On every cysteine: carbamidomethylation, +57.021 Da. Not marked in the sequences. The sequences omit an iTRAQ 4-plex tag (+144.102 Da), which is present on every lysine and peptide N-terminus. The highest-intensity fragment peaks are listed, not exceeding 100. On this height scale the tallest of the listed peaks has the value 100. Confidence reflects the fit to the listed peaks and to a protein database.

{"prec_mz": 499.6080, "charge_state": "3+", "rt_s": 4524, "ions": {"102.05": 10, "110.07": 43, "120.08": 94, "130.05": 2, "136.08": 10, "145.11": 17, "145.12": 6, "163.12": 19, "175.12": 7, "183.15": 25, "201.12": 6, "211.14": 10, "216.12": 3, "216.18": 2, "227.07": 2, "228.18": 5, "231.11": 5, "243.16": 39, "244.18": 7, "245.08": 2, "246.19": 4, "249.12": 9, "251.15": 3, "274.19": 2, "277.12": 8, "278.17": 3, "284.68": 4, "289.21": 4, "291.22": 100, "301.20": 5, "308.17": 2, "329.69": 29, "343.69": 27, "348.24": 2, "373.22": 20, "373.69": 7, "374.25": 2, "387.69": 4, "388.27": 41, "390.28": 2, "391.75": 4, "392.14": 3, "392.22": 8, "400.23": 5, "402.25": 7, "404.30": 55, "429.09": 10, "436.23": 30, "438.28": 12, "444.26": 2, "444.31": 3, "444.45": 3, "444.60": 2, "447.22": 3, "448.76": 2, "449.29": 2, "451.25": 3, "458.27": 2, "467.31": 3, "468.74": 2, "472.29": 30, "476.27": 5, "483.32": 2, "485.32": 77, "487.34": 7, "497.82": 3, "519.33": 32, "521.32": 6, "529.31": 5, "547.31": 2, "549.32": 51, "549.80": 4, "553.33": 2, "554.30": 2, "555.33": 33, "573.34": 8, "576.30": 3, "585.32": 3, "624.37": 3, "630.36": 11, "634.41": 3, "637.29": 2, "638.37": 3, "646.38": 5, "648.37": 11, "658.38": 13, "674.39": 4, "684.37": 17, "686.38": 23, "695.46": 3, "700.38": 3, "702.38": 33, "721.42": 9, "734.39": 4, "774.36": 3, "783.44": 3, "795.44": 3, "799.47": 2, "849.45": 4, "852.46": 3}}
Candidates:
1. VEVTEFEDIK (0.99)
PTMs: only the fixed ones; Chemical formula: C62[13C]6H109N13[15N]2O22; Monoisotopic mass: 1495.8014 Da; Share of listed intensity explained: 40%; Cleavages seen: 9 of 9; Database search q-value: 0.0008; Order not fixed by the main ion series: none
Fragment ions: 291.22: y1+; 120.08: imm. F; 404.30: y2+; 702.38: b5+; 555.33: b4-H2O+; 519.33: y3+; 472.29: b3+; 373.22: b2+; 684.37: b5-H2O+; 648.37: y4+; 630.36: y4-H2O+; 102.05: imm. E; 573.34: b4+; 244.18: b1+; 849.45: b6+; 674.39: a5+; 795.44: y5+; 392.14: internal FED; 216.18: a1+; 274.19: y1-NH3+

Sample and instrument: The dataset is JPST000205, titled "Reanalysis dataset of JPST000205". Sample origin: Homo sapiens. The sample: strain: HCT116; material: cells; health: colorectal cancer; itraq mix: metastatic clone (116, 117) vs non-metastatic parent clone (114, 115). The protein sample was treated with trypsin for digestion. Recorded on LTQ Orbitrap Velos.